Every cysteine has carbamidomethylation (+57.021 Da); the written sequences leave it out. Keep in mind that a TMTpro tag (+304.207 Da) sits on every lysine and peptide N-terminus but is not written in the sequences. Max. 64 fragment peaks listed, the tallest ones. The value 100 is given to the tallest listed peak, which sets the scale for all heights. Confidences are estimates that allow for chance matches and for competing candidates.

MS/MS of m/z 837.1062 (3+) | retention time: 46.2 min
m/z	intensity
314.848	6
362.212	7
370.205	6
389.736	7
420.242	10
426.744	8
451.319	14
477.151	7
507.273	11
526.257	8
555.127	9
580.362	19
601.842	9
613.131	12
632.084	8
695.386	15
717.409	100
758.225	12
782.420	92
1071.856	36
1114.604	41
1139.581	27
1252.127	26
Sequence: DSPLPSNVQQGSNVSDEK [99%]
Elemental formula: C93[13C]14H175N25[15N]4O39 | Theoretical neutral mass: 2508.2953 Da | Precursor mass error: +0.6 ppm | Explained intensity: 67% | Species: Homo sapiens | Neutral mass: 2508.297 Da
Marked peaks:
ion	m/z
b1	420.242
y1	451.319
b2	507.273
y2	580.362
y3	695.386
b4	717.409
y4	782.420
b8	1114.604
y8	1139.581

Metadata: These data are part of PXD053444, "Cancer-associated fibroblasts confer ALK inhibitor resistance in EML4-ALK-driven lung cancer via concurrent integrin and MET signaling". Source organism: Homo sapiens. Digested with trypsin. The instrument in this experiment was Q Exactive.